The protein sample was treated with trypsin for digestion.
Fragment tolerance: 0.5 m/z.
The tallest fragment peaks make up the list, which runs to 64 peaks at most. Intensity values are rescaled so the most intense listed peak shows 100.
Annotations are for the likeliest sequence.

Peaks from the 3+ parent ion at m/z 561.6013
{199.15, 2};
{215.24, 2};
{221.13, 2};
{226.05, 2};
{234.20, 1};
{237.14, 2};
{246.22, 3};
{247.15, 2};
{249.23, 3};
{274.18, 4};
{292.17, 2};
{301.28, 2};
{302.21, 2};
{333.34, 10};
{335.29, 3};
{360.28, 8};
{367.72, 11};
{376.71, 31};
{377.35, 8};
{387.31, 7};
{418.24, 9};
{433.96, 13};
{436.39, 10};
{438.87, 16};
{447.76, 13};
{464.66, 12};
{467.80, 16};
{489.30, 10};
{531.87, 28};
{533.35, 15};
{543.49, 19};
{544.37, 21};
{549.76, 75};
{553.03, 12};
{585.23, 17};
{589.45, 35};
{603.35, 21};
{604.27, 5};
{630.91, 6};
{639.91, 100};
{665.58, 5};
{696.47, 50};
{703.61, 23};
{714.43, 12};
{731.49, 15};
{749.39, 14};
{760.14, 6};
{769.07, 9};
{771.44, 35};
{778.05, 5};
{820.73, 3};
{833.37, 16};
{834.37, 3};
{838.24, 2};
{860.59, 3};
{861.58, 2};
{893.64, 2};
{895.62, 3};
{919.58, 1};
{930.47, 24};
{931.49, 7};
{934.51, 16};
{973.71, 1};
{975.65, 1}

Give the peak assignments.
y11^2 at 639.91 | b9^2 at 549.76 | y12^2 at 696.47 | y10^2 at 589.45 | y7 at 771.44 | y9^2 at 531.87 | b5-H2O at 603.35 | y5 at 585.23 | y8^2 at 467.80 | y8 at 934.51 | b6-H2O at 731.49 | b6 at 749.39 | b7-H2O^2 at 447.76 | y12^3 at 464.66 | y6 at 714.43 | b4-NH3 at 489.30 | b13^2 or y13-H2O^2 at 769.07 | a3 or y7-H2O^2 at 377.35 | b3-H2O at 387.31 | y11-H2O^2 at 630.91 | y13^2 at 778.05 | b2-H2O at 274.18 | y3 at 335.29 | b2 at 292.17 | y2 at 234.20

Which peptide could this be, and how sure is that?
QYITDKYGESYTSK [near certain]

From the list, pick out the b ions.
b2, b6 and b9.

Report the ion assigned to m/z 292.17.
The ion b2 accounts for m/z 292.17: the first 2 residues (QY), charge 1+.

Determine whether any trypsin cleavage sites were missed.
Cleavage did not occur after K6; the total is 1.